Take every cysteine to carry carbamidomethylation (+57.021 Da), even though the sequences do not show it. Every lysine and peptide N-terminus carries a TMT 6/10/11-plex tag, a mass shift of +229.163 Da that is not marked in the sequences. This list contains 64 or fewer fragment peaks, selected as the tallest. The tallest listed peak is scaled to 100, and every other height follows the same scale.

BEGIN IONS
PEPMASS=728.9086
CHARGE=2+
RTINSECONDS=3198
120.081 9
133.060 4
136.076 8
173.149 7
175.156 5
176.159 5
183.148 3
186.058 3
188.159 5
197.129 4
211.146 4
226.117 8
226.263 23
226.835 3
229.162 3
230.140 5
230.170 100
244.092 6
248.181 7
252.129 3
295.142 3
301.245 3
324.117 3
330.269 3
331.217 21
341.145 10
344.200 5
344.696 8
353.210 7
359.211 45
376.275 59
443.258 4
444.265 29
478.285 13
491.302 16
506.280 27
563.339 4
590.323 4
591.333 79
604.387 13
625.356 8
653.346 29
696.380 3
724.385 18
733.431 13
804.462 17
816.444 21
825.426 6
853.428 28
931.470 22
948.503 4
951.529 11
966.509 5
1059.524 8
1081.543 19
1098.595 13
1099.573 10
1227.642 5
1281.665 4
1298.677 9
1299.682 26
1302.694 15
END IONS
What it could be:
* EFFAELDK (0.99)
Molecular formula: C63[13C]8H107N11[15N]2O19
Calculated monoisotopic mass: 1455.8015 Da
Matched intensity: 54%
Bonds covered: 7 of 7
Source protein: AF4/FMR2 family member 4 (AFF4, Q9UHB7)
Location: 1122-1129
Fragment ions:
120.081 → immonium F
230.170 → cleaved tag
295.142 → FF internal
331.217 → a1
359.211 → b1
376.275 → y1
478.285 → a2
491.302 → y2
506.280 → b2
604.387 → y3
625.356 → a3
653.346 → b3
724.385 → b4
733.431 → y4
804.462 → y5
853.428 → b5
948.503 → b6-H2O
951.529 → y6
966.509 → b6
1081.543 → b7
1098.595 → y7

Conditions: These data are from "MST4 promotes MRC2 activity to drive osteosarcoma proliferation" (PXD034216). Organism of origin: Homo sapiens. Conditions of this sample: strain: SaOS-2; material: osteosarcoma cells; tmt mix: MST4 overexpression and empty vector control, three replicates each. Peptides were generated by digestion with trypsin. Instrument = Orbitrap Fusion; fragmentation = HCD.